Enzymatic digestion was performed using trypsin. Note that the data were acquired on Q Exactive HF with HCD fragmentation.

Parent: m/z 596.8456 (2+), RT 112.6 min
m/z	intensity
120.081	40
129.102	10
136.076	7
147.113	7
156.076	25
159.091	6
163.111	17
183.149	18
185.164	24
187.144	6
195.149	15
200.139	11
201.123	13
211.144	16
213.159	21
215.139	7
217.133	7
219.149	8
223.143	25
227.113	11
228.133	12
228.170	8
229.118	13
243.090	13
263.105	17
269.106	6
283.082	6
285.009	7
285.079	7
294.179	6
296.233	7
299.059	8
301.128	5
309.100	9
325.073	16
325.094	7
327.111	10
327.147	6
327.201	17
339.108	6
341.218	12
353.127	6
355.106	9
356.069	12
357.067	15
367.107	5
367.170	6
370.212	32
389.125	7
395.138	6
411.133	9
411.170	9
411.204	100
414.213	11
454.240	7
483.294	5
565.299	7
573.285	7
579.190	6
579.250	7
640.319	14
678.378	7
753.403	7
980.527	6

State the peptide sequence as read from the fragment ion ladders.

Converting the precursor at m/z 596.8456 (2+) to neutral mass gives 1191.677 Da.

y ions in order from the C-terminus, measured from water plus a proton (19.018):
y1 156.076: +137.058 = H
y2 227.113: +71.037 = A
y4 454.240: +227.127 = a gap that may be A + R, or L/I + N, or Q + V (this step gives no order)
y5 640.319: +186.079 = W
y6 753.403: +113.084 = L/I
y8 980.527: +227.124 = a gap that may be A + R, or L/I + N, or Q + V (this step gives no order)
From the final y ion to the whole peptide (MH+): 212.16 = a gap that may be L/I + V (this step gives no order)

b series, N-terminal residue first, counted from a proton (1.007):
b2 213.159: +212.152 = a gap that may be L/I + V (this step gives no order)
b3 327.201: +114.042 = N

b 327.201 plus y 753.403 differs from the neutral mass plus two protons by 113.09 = L/I

Result: <212.152>NLLW<227.127>AH, incomplete where a mass is shown. L = Leu or Ile.

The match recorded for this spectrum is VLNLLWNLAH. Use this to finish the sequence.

VL accounts for the 212.152 gap (calc. 212.152).
NL accounts for the 227.127 gap (calc. 227.127).
Calculated mass 1191.676 Da; observed 1191.677 Da.

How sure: very strong
Ions assigned: 156.076 y1, 227.113 y2, 454.240 y4, 640.319 y5, 753.403 y6, 980.527 y8, 213.159 b2, 327.201 b3, 195.149 b2-H2O, 185.164 a2, 159.091 W immonium